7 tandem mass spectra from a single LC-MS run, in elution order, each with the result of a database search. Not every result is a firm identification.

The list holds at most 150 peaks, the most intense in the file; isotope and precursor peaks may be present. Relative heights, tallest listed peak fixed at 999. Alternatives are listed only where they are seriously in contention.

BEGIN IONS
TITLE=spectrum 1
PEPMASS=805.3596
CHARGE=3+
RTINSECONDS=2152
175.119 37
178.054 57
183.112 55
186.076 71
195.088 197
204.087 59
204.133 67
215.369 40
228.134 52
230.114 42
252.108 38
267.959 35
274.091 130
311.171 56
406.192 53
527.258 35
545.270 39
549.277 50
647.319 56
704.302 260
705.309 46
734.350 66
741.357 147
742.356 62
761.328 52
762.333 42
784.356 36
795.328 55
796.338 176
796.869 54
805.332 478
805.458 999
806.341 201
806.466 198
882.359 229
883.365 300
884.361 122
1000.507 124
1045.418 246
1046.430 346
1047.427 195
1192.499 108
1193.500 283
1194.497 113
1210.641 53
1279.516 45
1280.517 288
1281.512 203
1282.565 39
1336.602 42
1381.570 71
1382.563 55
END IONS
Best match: GHGHRNGTGHGNSTHHGPEYM[Oxidation]R as its M+2 isotope
Estimated probability: 35%
Competing matches: -
Annotated peaks: 175.119 (y1) | 195.088 (b2) | 252.108 (b3) | 545.270 (b5) | 647.319 (y5-CH4SO) | 761.328 (y13-NH3^2) | 527.258 (b5-H2O)

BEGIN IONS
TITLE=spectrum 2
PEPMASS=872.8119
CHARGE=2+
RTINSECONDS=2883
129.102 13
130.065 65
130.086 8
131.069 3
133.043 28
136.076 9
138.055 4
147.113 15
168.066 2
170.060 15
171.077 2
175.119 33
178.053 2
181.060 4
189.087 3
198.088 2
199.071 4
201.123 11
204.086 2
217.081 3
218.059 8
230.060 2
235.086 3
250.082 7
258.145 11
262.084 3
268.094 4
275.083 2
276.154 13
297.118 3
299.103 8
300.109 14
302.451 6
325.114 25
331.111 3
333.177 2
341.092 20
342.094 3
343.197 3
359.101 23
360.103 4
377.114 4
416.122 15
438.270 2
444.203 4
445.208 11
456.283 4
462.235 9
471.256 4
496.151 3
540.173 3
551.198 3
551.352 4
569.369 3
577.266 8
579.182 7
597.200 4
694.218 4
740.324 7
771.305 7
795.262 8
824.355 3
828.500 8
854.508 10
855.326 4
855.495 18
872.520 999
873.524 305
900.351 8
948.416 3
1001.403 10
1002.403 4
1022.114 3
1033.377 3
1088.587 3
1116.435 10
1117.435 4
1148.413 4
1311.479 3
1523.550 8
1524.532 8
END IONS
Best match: no peptide assigned

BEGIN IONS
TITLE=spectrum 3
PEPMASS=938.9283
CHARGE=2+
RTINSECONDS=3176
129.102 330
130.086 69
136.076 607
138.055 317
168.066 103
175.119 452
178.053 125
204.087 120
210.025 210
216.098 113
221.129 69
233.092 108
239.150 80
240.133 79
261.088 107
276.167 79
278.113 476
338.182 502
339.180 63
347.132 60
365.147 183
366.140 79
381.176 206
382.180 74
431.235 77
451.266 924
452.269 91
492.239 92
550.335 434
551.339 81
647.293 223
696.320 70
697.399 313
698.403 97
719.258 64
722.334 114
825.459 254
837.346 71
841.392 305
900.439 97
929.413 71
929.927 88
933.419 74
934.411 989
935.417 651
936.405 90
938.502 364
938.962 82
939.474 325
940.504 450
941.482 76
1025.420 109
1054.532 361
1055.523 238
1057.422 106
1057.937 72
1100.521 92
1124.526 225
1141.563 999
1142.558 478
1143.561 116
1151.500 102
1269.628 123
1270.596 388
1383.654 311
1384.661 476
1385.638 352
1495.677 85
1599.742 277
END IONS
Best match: YNSQ[Deamidated]NQSNN[Deamidated]QFVLYR
Estimated probability: 35%
Competing matches: YNSQNQ[Deamidated]SNN[Deamidated]QFVLYR, 25%; YNSQN[Deamidated]QSNN[Deamidated]QFVLYR, 25%
The doubt is over which residue is modified.
Taxon: Homo sapiens
Annotated peaks, assuming the first: 175.119 (y1) | 338.182 (y2) | 451.266 (y3) | 550.335 (y4) | 697.399 (y5) | 825.459 (y6) | 1054.532 (y8) | 1141.563 (y9) | 1269.628 (y10) | 1383.654 (y11) | 1599.742 (y13) | 278.113 (b2) | 365.147 (b3) | 1124.526 (y9-NH3) | 1495.677 (y12-NH3) | 261.088 (b2-NH3) | 347.132 (b3-H2O) | 719.258 (b6-NH3) | 929.927 (prec-H2O^2) | 216.098 (internal-QS) | 136.076 (Y immonium) | 452.269 (y3+i) | 551.339 (y4+i) | 698.403 (y5+i) | 1142.558 (y9+i) | 1143.561 (y9+2i) | 1384.661 (y11+i)

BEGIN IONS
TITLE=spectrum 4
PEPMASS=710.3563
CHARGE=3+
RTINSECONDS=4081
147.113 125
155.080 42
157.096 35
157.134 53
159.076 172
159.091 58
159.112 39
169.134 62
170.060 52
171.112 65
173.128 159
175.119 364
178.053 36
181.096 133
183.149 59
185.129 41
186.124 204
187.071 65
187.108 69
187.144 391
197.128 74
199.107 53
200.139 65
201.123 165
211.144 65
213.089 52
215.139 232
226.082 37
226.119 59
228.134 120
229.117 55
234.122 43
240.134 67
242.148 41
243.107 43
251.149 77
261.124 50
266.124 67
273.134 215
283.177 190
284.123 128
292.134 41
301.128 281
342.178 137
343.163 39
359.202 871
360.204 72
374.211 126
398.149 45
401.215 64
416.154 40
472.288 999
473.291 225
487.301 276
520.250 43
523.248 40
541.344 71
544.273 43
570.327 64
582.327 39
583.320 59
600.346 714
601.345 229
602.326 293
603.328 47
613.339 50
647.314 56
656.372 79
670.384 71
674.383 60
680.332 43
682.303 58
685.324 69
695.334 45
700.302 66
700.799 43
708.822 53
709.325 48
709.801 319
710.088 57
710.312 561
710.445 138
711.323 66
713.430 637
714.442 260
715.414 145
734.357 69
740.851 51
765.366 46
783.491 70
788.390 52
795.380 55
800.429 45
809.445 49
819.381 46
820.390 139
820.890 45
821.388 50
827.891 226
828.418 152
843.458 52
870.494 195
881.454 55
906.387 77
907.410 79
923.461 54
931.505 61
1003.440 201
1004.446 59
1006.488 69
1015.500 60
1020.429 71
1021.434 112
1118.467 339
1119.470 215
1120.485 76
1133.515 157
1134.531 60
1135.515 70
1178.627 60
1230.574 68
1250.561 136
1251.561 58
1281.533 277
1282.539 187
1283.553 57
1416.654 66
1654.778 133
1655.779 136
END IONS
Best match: DAPDHQELNLD[Dehydrated]VSLQLPSR
Estimated probability: 60%
Competing matches: DAPDHQELNLDVS[Dehydrated]LQLPSR, 25%
The doubt is over which residue is modified.
Taxon: Homo sapiens
Annotated peaks, assuming the first: 175.119 (y1) | 359.202 (y3) | 472.288 (y4) | 600.346 (y5) | 713.430 (y6) | 923.461 (y16^2) | 187.071 (b2) | 284.123 (b3) | 906.387 (b8) | 1020.429 (b9) | 1133.515 (b10) | 1416.654 (b13) | 765.366 (b14^2) | 342.178 (y3-NH3) | 228.134 (y4-NH3^2) | 582.327 (y5-H2O) | 583.320 (y5-NH3) | 700.302 (b13-NH3^2) | 820.390 (b15-H2O^2) | 159.076 (a2) | 360.204 (y3+i) | 473.291 (y4+i) | 601.345 (y5+i) | 700.799 (b13-NH3^2+i) | 820.890 (b15-H2O^2+i) | 821.388 (b15-H2O^2+2i)

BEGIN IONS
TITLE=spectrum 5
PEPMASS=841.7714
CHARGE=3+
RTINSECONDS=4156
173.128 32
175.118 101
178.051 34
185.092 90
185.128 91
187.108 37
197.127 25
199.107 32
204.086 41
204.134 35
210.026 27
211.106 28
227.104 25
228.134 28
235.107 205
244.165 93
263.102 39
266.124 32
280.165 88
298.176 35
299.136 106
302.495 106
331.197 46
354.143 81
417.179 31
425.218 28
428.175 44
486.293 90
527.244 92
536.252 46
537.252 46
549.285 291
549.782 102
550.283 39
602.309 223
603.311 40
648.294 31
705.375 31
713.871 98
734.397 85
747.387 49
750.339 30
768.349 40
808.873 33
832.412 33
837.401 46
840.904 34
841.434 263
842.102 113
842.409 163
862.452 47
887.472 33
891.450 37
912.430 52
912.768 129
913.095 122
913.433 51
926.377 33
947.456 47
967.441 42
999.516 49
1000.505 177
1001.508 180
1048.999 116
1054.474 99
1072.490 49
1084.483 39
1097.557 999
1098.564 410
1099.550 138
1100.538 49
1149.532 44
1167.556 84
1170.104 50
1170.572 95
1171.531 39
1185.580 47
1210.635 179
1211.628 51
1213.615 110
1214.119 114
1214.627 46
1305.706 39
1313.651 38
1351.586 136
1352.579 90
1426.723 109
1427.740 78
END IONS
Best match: PSGGEVSEELSLKLPPNVVEESAR
Estimated probability: 90%
Competing matches: -
Precursor mass error: +2.4 ppm; Share of listed intensity explained: 47%; Taxon: Homo sapiens; Specificity: one end was not made by the enzyme
Annotated peaks: 175.118 (y1) | 1000.505 (y9) | 1097.557 (y10) | 549.285 (y10^2) | 1210.635 (y11) | 1170.104 (y22^2) | 1213.615 (y23^2) | 185.092 (b2) | 299.136 (b4) | 428.175 (b5) | 527.244 (b6) | 1072.490 (b11) | 1313.651 (b13) | 1426.723 (b14) | 713.871 (b14^2) | 967.441 (b10-H2O) | 1054.474 (b11-H2O) | 1167.556 (b12-H2O) | 187.108 (internal-VS) | 549.782 (y10^2+i) | 550.283 (y10^2+2i) | 1001.508 (y9+i) | 1098.564 (y10+i) | 1214.119 (y23^2+i) | 1214.627 (y23^2+2i)

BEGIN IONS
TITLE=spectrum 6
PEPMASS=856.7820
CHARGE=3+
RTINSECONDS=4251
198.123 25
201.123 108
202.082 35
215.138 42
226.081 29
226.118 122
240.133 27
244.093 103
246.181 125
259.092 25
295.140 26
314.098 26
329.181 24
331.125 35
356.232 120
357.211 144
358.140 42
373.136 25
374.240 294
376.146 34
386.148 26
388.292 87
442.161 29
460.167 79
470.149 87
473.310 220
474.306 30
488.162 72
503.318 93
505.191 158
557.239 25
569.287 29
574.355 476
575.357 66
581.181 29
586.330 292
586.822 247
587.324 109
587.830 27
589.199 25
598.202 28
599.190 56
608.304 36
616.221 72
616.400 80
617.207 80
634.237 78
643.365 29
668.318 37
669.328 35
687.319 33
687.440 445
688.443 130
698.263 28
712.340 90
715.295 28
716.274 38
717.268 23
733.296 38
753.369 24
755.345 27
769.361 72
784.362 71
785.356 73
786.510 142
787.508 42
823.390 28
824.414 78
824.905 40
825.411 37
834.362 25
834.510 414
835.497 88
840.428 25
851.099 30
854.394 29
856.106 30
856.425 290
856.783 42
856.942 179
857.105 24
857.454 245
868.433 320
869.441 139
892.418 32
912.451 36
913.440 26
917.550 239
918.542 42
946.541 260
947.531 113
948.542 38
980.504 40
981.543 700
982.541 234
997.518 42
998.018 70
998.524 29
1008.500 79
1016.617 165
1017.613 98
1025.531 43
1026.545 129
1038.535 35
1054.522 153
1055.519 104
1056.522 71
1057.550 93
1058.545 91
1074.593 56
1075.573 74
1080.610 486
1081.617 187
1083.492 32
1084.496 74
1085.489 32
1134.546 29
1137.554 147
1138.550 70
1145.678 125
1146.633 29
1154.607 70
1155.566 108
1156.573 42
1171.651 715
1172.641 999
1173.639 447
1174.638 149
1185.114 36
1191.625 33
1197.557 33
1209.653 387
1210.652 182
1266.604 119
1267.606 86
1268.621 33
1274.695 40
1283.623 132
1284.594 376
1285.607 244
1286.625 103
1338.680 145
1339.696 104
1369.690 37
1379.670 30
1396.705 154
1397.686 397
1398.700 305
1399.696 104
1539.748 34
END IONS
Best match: SITC[Carbamidomethyl]IHGVWTQLPQ[Deamidated]C[Carbamidomethyl]VAIDKLK
Estimated probability: 65%
Competing matches: SITC[Carbamidomethyl]IHGVWTQ[Deamidated]LPQC[Carbamidomethyl]VAIDKLK, 30%
The doubt is over which residue is modified.
Taxon: Homo sapiens
Annotated peaks, assuming the first: 388.292 (y3) | 503.318 (y4) | 616.400 (y5) | 687.440 (y6) | 786.510 (y7) | 946.541 (y8) | 1075.573 (y9) | 1172.641 (y10) | 586.822 (y10^2) | 643.365 (y11^2) | 997.518 (y17^2) | 201.123 (b2) | 712.340 (b6) | 769.361 (b7) | 868.433 (b8) | 1054.522 (b9) | 1155.566 (b10) | 1283.623 (b11) | 1396.705 (b12) | 1154.607 (y10-H2O) | 1137.554 (b10-H2O) | 569.287 (b10-H2O^2) | 1266.604 (b11-NH3) | 1379.670 (b12-NH3) | 851.099 (prec-NH3^3) | 856.783 (prec^3) | 357.211 (internal-IDK) | 557.239 (internal-PQ[Deamidated]C[Carbamidomethyl]VA) | 587.324 (y10^2+i) | 587.830 (y10^2+2i) | 688.443 (y6+i) | 787.508 (y7+i) | 869.441 (b8+i) | 998.018 (y17^2+i) | 998.524 (y17^2+2i) | 1055.519 (b9+i) | 1056.522 (b9+2i) | 1138.550 (b10-H2O+i) | 1156.573 (b10+i) | 1173.639 (y10+i) | 1174.638 (y10+2i) | 1267.606 (b11-NH3+i)

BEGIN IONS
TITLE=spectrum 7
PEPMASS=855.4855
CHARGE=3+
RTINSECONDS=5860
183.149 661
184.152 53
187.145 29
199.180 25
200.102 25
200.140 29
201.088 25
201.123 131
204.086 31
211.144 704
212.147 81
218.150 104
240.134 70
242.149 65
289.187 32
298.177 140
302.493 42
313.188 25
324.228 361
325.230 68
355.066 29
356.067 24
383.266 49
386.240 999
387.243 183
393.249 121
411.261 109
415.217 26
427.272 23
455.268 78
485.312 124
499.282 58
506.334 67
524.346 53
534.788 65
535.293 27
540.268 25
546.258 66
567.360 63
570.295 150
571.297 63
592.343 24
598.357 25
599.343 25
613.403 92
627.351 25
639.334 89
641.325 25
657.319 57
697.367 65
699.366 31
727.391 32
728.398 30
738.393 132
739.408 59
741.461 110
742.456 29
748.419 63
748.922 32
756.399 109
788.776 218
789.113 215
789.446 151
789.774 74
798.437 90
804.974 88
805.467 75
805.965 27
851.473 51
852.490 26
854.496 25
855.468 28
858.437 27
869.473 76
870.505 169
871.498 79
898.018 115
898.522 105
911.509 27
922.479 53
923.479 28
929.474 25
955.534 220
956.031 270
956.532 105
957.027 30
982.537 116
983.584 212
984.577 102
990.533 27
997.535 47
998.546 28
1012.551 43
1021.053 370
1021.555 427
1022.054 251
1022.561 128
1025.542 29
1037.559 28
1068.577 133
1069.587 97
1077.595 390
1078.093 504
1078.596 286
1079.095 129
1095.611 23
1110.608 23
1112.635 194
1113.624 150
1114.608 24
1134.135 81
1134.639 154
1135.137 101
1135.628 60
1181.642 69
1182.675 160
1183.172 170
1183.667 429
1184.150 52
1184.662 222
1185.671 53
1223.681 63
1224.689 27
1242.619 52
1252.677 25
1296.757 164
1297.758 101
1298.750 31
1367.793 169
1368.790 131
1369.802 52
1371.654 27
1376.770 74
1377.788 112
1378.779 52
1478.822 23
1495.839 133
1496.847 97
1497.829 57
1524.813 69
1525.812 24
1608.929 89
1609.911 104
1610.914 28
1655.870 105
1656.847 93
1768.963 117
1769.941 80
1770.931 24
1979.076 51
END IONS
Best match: RRISNLLNIMEPSLLQFYISR as its M+1 isotope
Estimated probability: 40%
Competing matches: -
Annotated peaks: 1223.681 (y10) | 427.272 (b7^2) | 1524.813 (b13) | 1224.689 (y10+i) | 1525.812 (b13+i)

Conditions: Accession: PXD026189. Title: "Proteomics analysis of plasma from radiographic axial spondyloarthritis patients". Sample species: Homo sapiens. Conditions of this sample: material: depleted plasma; time: baseline; treatment: none (pre-treatment); clinical group: axial spondyloarthritis, non-responder. Proteolysis: trypsin. MS instrument: Q Exactive HF.